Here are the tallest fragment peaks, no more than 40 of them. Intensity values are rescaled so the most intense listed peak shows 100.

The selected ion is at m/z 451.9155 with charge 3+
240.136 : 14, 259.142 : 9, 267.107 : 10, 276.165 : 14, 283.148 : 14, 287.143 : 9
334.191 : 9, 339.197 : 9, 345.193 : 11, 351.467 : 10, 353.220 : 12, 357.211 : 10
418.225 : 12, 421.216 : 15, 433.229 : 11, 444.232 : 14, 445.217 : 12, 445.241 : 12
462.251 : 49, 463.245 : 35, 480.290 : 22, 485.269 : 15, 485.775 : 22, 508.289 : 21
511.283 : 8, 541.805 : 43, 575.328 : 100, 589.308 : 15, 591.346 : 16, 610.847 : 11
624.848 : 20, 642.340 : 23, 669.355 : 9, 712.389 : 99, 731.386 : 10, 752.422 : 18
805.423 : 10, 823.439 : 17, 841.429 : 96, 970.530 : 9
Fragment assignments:
y4 575.328
y5 712.389
y6 841.429
y3 462.251
y8^2 541.805
b6 642.340
int. LKEH 508.289
y9^2 591.346
y7^2 485.269
y6^2 421.216
y2 276.165
y3-H2O 444.232
y3-NH3 445.217
y10-H2O^2 610.847
int. EH 267.107
y2-NH3 259.142
ID: DGVLKEHLWTR (prob. 99%)
Modifications: none
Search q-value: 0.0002
From protein: aminomethyltransferase (gcvT, A0A0H3CD57)
Location: 41-51
Taxon: Caulobacter vibrioides
Order not shown by the fragments: D1-G2, T10-R11

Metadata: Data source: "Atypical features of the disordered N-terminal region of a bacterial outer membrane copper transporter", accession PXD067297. The sample was prepared from Caulobacter vibrioides NA1000. Proteolysis: trypsin. Recorded on timsTOF Pro.